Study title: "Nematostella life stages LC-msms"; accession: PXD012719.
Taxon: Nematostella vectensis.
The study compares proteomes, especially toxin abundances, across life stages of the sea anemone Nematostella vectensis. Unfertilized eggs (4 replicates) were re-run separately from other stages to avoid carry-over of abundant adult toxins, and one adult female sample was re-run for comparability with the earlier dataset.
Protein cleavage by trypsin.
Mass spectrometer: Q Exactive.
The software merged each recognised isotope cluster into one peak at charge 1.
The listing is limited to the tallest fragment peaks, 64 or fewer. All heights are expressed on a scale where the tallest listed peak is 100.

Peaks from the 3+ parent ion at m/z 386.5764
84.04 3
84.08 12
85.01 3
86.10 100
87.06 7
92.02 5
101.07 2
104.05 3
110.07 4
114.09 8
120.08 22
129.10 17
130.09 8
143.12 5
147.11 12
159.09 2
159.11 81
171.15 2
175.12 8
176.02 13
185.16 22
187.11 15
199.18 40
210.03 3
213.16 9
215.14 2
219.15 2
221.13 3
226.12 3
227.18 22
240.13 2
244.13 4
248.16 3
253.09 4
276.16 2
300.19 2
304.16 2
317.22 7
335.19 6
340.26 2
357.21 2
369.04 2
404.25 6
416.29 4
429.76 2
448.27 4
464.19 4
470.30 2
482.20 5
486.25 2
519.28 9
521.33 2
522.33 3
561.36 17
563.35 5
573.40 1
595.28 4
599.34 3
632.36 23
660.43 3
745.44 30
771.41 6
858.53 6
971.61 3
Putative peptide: SVLLILDKEK
Confidence: 99%
Other possibilities: nothing close
Theoretical neutral mass: 1156.7067 Da
Precursor error: +0.6 ppm
Share of listed intensity explained: 70%
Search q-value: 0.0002
From protein: Symplekin C-terminal domain-containing protein (NEMVEDRAFT_v1g33075, A7RP74)
Location: 259-268
Residues the ladder does not order: S1-V2
Fragment assignments:
- immonium E-H2O, 84.04
- immonium K-NH3, 84.08
- immonium L/I, 86.10
- y1-H2O+, 129.10
- y1-NH3+, 130.09
- y1+, 147.11
- a2+, 159.11
- int(VL-CO), 185.16
- b2+, 187.11
- int(LL-CO), 199.18
- int(VL), 213.16
- int(LL), 227.18
- int(DK), 244.13
- y2+, 276.16
- b3+, 300.19
- int(LLI), 340.26
- int(LDK), 357.21
- y3+, 404.25
- y7++, 429.76
- int(ILDK), 470.30
- y4+, 519.28
- y5+, 632.36
- y6+, 745.44
- y7+, 858.53
- y8+, 971.61